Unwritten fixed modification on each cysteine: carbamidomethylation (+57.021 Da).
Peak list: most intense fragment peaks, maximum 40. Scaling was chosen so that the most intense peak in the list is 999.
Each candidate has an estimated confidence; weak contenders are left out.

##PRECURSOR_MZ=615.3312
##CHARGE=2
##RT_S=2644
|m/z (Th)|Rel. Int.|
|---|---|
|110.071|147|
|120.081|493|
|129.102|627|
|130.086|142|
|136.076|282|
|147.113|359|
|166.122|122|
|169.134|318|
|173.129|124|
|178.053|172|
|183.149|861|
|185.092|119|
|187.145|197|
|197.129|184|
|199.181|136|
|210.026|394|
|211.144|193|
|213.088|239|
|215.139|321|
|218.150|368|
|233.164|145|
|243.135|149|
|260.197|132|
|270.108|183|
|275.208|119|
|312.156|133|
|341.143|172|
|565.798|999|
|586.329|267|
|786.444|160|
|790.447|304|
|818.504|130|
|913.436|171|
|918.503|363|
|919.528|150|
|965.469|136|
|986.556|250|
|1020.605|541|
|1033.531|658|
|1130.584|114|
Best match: VPDGACLSLVAK, 0.99
PTMs: only the fixed ones
Formula: C53H92N14O17S
Calculated mass: 1228.6486 Da
Precursor error: -0.6 ppm
Explained intensity: 46%
Bonds covered: 7 of 11
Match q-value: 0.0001
Measured neutral mass: 1228.648 Da
Order not shown by the fragments: G4-A5, C6-L9
Marked peaks:
129.10 → y1-H2O
130.09 → y1-NH3
147.11 → y1
169.13 → a2
197.13 → b2
218.15 → y2
270.11 → internal PDG
312.16 → b3
341.14 → internal PDGA
565.80 → y11 2+
790.45 → y7
913.44 → b9
918.50 → y9
1033.53 → y10
1130.58 → y11

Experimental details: Peptides were generated by digestion with trypsin. MS2 spectra: HCD, acquired on Q Exactive.